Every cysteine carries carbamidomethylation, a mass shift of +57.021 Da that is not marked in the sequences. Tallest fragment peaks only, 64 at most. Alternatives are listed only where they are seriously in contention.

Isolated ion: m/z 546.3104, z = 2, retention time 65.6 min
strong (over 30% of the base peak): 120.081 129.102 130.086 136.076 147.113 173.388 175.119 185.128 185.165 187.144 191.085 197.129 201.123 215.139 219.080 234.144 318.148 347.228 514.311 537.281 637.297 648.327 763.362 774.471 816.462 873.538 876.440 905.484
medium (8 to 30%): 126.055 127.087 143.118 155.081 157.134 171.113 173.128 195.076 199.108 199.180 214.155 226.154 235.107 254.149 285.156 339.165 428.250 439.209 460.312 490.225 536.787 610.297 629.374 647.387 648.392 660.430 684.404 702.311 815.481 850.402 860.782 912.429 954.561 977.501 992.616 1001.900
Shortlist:
  M[Oxidation]AVNSILLSK: firm
Modifications: oxidation on M1
Mass error: +0.6 ppm
Intensity explained: 39%
Bond coverage: 7 of 9
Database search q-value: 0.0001
Observed mass: 1090.606 Da
Order taken from the database: M1-A2, S5-I6
Fragment annotation:
y7 774.471
y1-H2O 129.102
y1 147.113
b2 219.080
y8 873.538
a2 191.085
y2 234.144
parent-CH4SO++ 514.311
b3 318.148
y1-NH3 130.086
y3 347.228
b3-CH4SO 254.149
y6 660.430
y4 460.312
b2-CH4SO 155.081
internal AVN 285.156
internal NSIL 428.250

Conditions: Sample conditions: organism: human gut microbiota; material: fecal microbes (stool). Digestion protease: trypsin. The instrument in this experiment was Orbitrap Fusion; ions were fragmented by HCD.